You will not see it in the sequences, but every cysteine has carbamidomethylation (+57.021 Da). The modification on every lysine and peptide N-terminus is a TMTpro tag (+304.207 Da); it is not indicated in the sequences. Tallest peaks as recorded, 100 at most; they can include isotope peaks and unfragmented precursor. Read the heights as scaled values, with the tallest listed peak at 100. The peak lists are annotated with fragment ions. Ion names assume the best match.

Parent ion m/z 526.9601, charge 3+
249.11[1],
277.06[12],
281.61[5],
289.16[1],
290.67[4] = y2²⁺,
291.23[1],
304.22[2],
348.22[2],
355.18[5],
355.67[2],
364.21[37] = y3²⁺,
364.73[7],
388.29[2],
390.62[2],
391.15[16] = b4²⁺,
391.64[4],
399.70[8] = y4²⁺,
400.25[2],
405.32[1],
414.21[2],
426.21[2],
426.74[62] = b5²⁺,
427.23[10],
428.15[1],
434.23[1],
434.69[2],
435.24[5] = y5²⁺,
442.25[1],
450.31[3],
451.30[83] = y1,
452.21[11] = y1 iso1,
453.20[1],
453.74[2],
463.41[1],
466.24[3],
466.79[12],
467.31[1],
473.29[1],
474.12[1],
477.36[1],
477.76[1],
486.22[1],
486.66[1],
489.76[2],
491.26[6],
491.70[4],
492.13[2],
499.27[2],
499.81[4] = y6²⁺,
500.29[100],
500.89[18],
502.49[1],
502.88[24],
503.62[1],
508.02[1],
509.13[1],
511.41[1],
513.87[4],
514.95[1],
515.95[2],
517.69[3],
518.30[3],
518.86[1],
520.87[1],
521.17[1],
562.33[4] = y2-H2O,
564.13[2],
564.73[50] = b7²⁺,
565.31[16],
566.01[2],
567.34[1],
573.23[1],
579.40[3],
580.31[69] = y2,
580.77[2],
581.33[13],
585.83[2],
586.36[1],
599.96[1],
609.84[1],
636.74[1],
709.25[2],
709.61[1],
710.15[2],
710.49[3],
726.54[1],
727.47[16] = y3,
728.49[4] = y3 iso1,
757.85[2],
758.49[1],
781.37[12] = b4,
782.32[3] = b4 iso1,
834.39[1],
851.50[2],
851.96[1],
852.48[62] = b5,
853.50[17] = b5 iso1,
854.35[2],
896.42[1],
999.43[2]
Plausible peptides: {"EFEAAFEK": "firm"}
Mods: only the fixed ones; Precursor error: -0.1 ppm; Share of listed intensity explained: 58%; Cleavages seen: 6 of 7; Precursor neutral mass: 1577.858 Da; Residues the ladder does not order: E1-F2

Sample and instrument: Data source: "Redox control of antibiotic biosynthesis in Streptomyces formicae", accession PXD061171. The sample material stems from Streptomyces formicae. Digestion: trypsin. MS2 spectra: CID, acquired on Orbitrap Eclipse. Fragment masses are of low resolution, good to about 0.5 m/z.